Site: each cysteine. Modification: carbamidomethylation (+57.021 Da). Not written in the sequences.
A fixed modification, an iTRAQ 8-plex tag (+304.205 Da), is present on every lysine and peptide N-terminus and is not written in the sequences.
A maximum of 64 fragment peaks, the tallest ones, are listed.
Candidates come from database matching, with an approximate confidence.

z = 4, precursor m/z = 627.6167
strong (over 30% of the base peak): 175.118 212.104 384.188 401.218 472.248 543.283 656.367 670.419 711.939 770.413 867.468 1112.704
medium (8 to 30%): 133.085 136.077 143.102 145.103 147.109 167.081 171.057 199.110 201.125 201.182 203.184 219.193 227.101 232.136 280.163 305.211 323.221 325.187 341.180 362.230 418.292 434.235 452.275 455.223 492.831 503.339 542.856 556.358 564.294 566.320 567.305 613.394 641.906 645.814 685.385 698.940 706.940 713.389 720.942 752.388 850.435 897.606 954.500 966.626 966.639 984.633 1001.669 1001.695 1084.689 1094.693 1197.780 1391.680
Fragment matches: 175.12 = y1, 401.22 = y3, 472.25 = y4, 543.28 = y5, 656.37 = y6, 770.41 = y7, 867.47 = y8, 434.24 = y8++, 954.50 = y9, 418.29 = b1, 897.61 = b5, 984.63 = b6, 492.83 = b6++, 1112.70 = b7, 613.39 = b8++, 641.91 = b9++, 670.42 = b10++, 720.94 = b11++, 384.19 = y3-NH3, 455.22 = y4-NH3, 752.39 = y7-H2O, 850.44 = y8-NH3, 966.64 = b6-H2O, 1094.69 = b7-H2O, 711.94 = b11-H2O++, 212.10 = int. PN, 227.10 = int. PE, 325.19 = int. PNL, 305.21 = tag ion
Suggested sequence: LRPLLSQLGGTLSPNLAAPER (prob. 0.99)
Modified residues: only the fixed ones
Monoisotopic mass: 2506.4538 Da
Mass error: -6.4 ppm
Matched intensity: 66%
Bonds covered: 16 of 20
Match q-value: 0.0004
Source protein: Rho guanine nucleotide exchange factor 1 (Arhgef1, Q61210)
Position in protein: 893-913
Taxon: Mus musculus
Residues whose order the peaks leave open: R2-L5, P19-E20

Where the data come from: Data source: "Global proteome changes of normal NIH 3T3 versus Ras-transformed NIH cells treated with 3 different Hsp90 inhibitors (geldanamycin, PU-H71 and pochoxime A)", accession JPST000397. This sample is of Mus musculus origin. The sample: material: cultured fibroblast cells; time: 24 h treatment; medium: DMEM with 10% fetal bovine serum; mixed in run: normal NIH-3T3 and Ras-transformed NIH-3T3 cells treated with vehicle (DMSO), geldanamycin, PU-H71 or pochoxime A. The sample was digested using trypsin. The peptides were measured on TripleTOF 5600.